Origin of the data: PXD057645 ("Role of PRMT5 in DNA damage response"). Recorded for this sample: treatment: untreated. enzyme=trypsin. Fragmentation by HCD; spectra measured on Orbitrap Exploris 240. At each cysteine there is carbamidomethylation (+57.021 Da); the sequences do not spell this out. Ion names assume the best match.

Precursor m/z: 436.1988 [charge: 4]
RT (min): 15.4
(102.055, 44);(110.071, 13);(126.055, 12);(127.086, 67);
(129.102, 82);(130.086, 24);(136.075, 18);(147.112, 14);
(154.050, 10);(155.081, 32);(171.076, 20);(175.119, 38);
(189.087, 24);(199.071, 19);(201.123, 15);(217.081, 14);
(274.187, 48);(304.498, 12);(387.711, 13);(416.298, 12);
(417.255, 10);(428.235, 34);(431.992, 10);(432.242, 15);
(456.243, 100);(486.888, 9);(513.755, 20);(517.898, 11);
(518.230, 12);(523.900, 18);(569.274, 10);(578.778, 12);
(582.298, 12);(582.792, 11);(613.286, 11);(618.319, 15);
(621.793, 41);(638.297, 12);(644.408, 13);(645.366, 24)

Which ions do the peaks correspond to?
y_1 +R 175.119
y_2 +V 274.187
y_6 618.319
y_7^2+ +R 387.711
y_8^2+ +H 456.243
y_8^3+ 304.498
y_9^2+ +D 513.755
y_11^2+ +SE 621.793
y_13^3+ +SE 486.888
b_2 +GP 155.081
y_10-18^2+ 569.274
y_11-17^2+ 613.286
a_2 127.086
ES-28 internal 189.087
ES-18 internal 199.071
ES internal 217.081
Imm-E 102.055
Imm-H 110.071

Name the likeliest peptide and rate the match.
GPESESEDHRASGEVR (0.99)

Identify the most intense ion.
Identity of m/z 456.243: y_8^2+ - the last 8 residues (HRASGEVR), charge 2+.